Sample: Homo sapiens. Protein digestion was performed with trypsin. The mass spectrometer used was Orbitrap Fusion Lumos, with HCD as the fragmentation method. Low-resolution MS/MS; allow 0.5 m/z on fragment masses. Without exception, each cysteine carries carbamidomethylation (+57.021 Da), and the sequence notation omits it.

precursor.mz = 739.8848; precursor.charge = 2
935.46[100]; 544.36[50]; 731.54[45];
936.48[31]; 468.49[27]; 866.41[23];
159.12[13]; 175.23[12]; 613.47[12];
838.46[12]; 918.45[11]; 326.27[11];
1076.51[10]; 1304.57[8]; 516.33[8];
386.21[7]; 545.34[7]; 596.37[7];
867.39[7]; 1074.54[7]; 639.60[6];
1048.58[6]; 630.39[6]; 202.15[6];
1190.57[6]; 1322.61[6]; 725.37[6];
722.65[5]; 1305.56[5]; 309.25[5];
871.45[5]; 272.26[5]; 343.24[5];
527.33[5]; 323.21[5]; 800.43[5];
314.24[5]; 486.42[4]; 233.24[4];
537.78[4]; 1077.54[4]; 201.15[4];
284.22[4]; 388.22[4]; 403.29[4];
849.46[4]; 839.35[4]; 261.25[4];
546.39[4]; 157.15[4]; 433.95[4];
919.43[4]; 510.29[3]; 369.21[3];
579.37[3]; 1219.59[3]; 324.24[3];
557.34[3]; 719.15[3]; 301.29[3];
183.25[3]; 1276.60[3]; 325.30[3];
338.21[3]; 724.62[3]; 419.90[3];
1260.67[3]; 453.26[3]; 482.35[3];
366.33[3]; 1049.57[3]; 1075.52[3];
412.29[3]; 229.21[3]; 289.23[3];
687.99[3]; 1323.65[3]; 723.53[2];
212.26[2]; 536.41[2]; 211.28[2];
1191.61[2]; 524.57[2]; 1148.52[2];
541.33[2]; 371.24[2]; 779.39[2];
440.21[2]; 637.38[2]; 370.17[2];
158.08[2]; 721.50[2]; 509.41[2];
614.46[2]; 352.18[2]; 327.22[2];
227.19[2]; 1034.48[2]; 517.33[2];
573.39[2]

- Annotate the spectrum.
  157.15	y1-18
159.12	W immonium
175.23	y1
202.15	b2
289.23	y2
386.21	y3-17
388.22	b3
403.29	y3
468.49	y8^2
527.33	b4-17
544.36	b4
545.34	b4 iso1
613.47	y5
614.46	y5 iso1
838.46	y7
839.35	y7 iso1
849.46	b7-17
866.41	b7
867.39	b7 iso1
918.45	y8-17
919.43	y8-17 iso1
935.46	y8
936.48	y8 iso1
1074.54	y9-17
1075.52	y9-17 iso1
1076.51	b9
1077.54	b9 iso1
1190.57	b10
1191.61	b10 iso1
1260.67	y10-17
1304.57	b11
1305.56	b11 iso1

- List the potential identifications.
  1. SNWRPPQPINNR: almost certain, 99%

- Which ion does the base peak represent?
  Ion: y8. m/z: 935.46. Corresponds to the last 8 residues (PPQPINNR), charge 1+.

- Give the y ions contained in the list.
  y1, y2, y3, y5, y7 and y8.

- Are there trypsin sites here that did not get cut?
  None.

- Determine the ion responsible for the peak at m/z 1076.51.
  The annotation at m/z 1076.51 is b9, which stands for the first 9 residues (SNWRPPQPI), charge 1+.